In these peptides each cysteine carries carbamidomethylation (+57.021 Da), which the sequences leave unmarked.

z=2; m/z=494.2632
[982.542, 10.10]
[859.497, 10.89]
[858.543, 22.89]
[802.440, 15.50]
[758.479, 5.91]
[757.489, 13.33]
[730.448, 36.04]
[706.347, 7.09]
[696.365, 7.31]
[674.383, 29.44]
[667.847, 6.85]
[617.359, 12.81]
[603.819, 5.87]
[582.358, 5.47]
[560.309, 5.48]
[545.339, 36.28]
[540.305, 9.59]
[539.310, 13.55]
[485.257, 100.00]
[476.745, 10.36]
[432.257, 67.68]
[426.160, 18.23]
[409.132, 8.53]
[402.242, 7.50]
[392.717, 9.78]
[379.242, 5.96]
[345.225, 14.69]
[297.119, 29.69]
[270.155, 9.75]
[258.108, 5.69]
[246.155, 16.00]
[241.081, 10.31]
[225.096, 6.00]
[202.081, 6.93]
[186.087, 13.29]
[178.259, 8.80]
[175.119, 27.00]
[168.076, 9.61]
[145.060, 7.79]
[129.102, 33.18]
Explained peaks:
m/z 168.076: b2-H2O
m/z 175.119: y1
m/z 186.087: b2
m/z 246.155: y2
m/z 258.108: internal-QE
m/z 297.119: b3-NH3
m/z 345.225: y3
m/z 392.717: y7-H2O++
m/z 426.160: b4-NH3
m/z 432.257: y4
m/z 485.257: precursor-H2O++
m/z 545.339: y5
m/z 674.383: y6
m/z 802.440: y7
Top candidate: QGQELSVAR
Confidence in the match: confident
Elemental formula: C40H70N14O15
Calculated mass: 986.5145 Da
Cleavages seen: 7 of 8
Taxon: Mus musculus
Precursor neutral mass: 986.512 Da
Stretches of unproven order: Q1-G2

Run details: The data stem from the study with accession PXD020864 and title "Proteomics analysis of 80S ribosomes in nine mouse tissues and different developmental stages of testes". The sample material stems from Mus musculus. Conditions of this sample: material: testis; time: adult; extract: 80S ribosome (monosome) proteins. The protease here was trypsin. Instrument and fragmentation method: Orbitrap Fusion Lumos, HCD.